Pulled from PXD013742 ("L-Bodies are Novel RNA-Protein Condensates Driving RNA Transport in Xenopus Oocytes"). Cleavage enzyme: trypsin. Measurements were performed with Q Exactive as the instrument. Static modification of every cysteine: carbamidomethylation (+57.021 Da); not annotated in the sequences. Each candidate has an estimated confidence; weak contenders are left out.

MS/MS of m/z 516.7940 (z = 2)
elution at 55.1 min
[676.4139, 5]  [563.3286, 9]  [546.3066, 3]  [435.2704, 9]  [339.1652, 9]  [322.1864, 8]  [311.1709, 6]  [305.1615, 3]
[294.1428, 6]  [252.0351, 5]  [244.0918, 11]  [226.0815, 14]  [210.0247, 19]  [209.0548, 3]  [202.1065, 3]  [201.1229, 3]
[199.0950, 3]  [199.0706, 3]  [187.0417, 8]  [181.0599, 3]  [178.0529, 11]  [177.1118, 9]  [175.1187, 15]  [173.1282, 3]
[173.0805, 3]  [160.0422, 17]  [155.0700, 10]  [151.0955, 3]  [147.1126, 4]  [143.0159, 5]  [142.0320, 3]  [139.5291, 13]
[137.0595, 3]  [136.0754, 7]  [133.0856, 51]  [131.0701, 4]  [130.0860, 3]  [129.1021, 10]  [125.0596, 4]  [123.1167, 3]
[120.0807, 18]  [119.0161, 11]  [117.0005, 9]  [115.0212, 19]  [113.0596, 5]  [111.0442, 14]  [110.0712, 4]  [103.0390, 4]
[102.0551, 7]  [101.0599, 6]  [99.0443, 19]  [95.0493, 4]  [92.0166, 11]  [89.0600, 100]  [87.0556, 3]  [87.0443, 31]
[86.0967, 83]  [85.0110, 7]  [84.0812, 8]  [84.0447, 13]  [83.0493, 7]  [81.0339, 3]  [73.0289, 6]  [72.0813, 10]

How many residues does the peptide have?
8 residues.

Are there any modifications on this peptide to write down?
No reportable modification.

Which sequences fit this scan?
ENLLQLFR
Confidence: 98%

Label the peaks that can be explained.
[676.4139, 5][y5]  [563.3286, 9][y4]  [546.3066, 3][y4-17]  [435.2704, 9][y3]  [339.1652, 9][b3-18]  [322.1864, 8][y2]  [311.1709, 6][?]  [305.1615, 3][y2-17]
[294.1428, 6][?]  [252.0351, 5][?]  [244.0918, 11][b2]  [226.0815, 14][b2-18]  [210.0247, 19][?]  [209.0548, 3][?]  [202.1065, 3][?]  [201.1229, 3][?]
[199.0950, 3][?]  [199.0706, 3][?]  [187.0417, 8][?]  [181.0599, 3][?]  [178.0529, 11][?]  [177.1118, 9][?]  [175.1187, 15][y1]  [173.1282, 3][?]
[173.0805, 3][?]  [160.0422, 17][?]  [155.0700, 10][?]  [151.0955, 3][?]  [147.1126, 4][?]  [143.0159, 5][?]  [142.0320, 3][?]  [139.5291, 13][?]
[137.0595, 3][?]  [136.0754, 7][?]  [133.0856, 51][?]  [131.0701, 4][?]  [130.0860, 3][?]  [129.1021, 10][?]  [125.0596, 4][?]  [123.1167, 3][?]
[120.0807, 18][F immonium]  [119.0161, 11][?]  [117.0005, 9][?]  [115.0212, 19][?]  [113.0596, 5][?]  [111.0442, 14][?]  [110.0712, 4][?]  [103.0390, 4][?]
[102.0551, 7][a1]  [101.0599, 6][?]  [99.0443, 19][?]  [95.0493, 4][?]  [92.0166, 11][?]  [89.0600, 100][?]  [87.0556, 3][N immonium]  [87.0443, 31][?]
[86.0967, 83][L/I immonium]  [85.0110, 7][?]  [84.0812, 8][?]  [84.0447, 13][E-18 immonium]  [83.0493, 7][?]  [81.0339, 3][?]  [73.0289, 6][?]  [72.0813, 10][?]

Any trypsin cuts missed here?
Missed cleavages: none.